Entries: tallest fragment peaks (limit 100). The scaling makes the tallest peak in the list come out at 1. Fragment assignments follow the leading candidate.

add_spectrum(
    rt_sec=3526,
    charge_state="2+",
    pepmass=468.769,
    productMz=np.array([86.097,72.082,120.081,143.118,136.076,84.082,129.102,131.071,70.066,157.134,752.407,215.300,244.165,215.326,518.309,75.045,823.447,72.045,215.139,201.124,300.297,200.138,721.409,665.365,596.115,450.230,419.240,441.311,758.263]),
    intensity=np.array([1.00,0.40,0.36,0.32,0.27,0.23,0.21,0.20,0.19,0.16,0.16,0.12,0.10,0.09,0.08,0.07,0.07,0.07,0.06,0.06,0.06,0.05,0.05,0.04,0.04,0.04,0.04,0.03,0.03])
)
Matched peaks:
m/z 419.240: y3 +FPR
m/z 518.309: y4 +V
m/z 752.407: y6 +SF
m/z 823.447: y7 +A
m/z 665.365: b6
m/z 157.134: a2
m/z 244.165: a3
m/z 70.066: immonium P
m/z 72.082: immonium V
m/z 86.097: immonium L/I
m/z 120.081: immonium F
First choice: IASFVFPR
Est. probability: 99%
Calculated mass: 935.5229 Da; Bonds covered: 5 of 7; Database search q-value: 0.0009; Species: Plasmodium falciparum; Neutral mass: 935.523 Da; Order not fixed by the main ion series: S3-F4, P7-R8

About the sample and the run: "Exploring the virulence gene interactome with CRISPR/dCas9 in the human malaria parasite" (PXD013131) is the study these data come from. This one is from Plasmodium falciparum 3D7. Digestion protease: trypsin. These are HCD spectra acquired on Q Exactive HF-X.